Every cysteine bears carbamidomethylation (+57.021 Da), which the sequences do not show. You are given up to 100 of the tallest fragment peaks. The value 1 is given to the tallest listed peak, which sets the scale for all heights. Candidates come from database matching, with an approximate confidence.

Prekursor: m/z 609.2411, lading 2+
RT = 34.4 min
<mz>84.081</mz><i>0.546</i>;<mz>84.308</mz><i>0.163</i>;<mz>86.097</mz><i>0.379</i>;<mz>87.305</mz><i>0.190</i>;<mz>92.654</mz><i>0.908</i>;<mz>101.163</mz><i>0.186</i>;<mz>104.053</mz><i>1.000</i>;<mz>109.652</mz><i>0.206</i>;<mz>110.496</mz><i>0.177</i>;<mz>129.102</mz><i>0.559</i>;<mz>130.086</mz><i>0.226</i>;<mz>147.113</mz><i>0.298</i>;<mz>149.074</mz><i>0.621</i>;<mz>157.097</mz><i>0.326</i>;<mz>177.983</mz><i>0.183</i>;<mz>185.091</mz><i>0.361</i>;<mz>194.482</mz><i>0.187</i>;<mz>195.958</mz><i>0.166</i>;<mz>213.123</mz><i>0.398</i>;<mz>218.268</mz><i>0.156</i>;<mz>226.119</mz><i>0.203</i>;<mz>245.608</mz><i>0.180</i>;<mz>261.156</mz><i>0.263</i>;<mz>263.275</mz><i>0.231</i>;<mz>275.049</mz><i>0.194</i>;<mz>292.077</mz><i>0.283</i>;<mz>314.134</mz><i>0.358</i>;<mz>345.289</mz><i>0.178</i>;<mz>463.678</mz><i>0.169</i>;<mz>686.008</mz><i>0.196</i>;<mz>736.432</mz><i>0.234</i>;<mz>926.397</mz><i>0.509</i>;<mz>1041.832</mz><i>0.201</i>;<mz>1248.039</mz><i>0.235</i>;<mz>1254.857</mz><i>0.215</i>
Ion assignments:
y_1 147.113
y_2 261.156
y_8 926.397
b_2 292.077
y_1-H2O 129.102
y_1-NH3 130.086
immonium K-NH3 84.081
immonium L/I 86.097
immonium M 104.053
Interpretation: MCGLCGDYNK
Match confidence: good
Modified residues: only the fixed ones | Molecular formula: C48H76N14O17S3 | Theoretical neutral mass: 1216.4675 Da | Precursor error: +0.1 ppm | Intensity explained: 37% | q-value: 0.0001 | Protein's organism: Sparus aurata | Order taken from the database: M1-C2, G3-Y8

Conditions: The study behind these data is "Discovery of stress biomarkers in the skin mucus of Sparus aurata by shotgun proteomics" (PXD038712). The sample derives from Sparus aurata. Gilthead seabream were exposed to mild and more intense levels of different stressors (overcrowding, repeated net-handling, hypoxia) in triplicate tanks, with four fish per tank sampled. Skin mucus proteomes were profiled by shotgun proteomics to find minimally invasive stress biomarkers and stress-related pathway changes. Experimental condition: material: skin mucus; treatment: hypoxia. Protease used: trypsin. Instrument for these spectra: Q Exactive.